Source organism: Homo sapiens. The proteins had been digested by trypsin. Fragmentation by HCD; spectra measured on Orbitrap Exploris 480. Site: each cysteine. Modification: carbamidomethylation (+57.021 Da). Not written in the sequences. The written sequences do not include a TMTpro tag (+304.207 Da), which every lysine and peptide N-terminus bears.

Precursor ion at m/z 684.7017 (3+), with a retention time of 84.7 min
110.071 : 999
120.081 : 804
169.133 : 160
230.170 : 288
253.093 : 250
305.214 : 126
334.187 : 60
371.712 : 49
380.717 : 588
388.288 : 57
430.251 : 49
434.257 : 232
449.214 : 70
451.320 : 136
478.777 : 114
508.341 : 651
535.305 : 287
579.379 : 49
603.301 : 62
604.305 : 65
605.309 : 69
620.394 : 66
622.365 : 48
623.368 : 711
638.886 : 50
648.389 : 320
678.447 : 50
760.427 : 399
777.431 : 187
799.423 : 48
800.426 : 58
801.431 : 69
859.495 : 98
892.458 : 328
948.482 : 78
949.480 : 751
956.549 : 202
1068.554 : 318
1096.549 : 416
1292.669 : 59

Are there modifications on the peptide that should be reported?
No, none.

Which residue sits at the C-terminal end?
K, lysine.

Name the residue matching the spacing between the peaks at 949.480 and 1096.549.
Spacing 147.069 -> phenylalanine (F), residue mass 147.068.

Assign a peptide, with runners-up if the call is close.
* ETLEDGFPVHDGK - 99%

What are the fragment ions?
imm. H at 110.07, imm. F at 120.08, internal-HD at 253.09, intact tag at 305.21, internal-PVH at 334.19, y4-18^2 at 371.71, y4^2 at 380.72, y5^2 at 430.25, b1 at 434.26, internal-PVHD at 449.21, y1 at 451.32, y6^2 at 478.78, y2 at 508.34, b2 at 535.31, a3 at 620.39, y3 at 623.37, b3 at 648.39, y4 at 760.43, b4 at 777.43, y5 at 859.50, b5 at 892.46, b6 at 949.48, y6 at 956.55, a7 at 1068.55, b7 at 1096.55, b9 at 1292.67

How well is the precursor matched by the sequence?
Computed m/z 684.7013, giving +0.6 ppm error.

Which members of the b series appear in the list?
b1, b2, b3, b4, b5, b6, b7 and b9.